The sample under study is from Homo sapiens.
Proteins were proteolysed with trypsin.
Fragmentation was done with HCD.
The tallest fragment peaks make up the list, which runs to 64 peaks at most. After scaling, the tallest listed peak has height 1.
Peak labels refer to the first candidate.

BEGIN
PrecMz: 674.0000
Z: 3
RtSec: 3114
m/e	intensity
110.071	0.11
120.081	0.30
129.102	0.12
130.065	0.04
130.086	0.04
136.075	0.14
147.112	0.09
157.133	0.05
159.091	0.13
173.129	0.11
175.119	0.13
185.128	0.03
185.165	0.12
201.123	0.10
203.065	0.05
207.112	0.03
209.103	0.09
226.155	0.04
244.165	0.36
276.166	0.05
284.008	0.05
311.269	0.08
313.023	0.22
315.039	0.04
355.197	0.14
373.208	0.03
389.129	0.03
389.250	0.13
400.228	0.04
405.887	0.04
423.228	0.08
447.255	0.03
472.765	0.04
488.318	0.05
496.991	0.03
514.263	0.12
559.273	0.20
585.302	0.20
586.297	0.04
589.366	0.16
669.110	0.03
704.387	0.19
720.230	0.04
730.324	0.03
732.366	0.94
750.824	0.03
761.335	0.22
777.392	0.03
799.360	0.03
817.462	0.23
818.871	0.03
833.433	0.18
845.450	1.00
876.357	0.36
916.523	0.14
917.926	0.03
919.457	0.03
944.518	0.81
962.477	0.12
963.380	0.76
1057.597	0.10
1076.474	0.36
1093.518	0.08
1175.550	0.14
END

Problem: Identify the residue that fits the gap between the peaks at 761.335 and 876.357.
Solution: The step is 115.022; aspartate (D) has residue mass 115.027 and matches it.

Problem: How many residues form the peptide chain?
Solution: 18 residues in total.

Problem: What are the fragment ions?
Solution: 120.081 is imm F; 129.102 is y1-H2O; 130.086 is y1-NH3; 147.112 is y1; 173.129 is internal IS-CO; 201.123 is internal IS; 203.065 is internal SD; 226.155 is y2-H2O; 244.165 is y2; 355.197 is y3-H2O; 373.208 is y3; 389.129 is internal SDGE; 423.228 is b7^2; 472.765 is b8^2; 514.263 is b4; 559.273 is y5; 585.302 is b5; 732.366 is b6; 761.335 is y7; 817.462 is a7; 845.450 is b7; 876.357 is y8; 916.523 is a8; 944.518 is b8; 963.380 is y9; 1057.597 is b9; 1076.474 is y10; 1175.550 is y11

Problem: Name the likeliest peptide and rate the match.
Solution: RLEDAFIVISDSDGEEPK
Chance of being right: 0.99

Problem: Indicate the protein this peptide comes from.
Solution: BRCA1-A complex subunit RAP80 (UIMC1, Q96RL1), residues 35 to 52.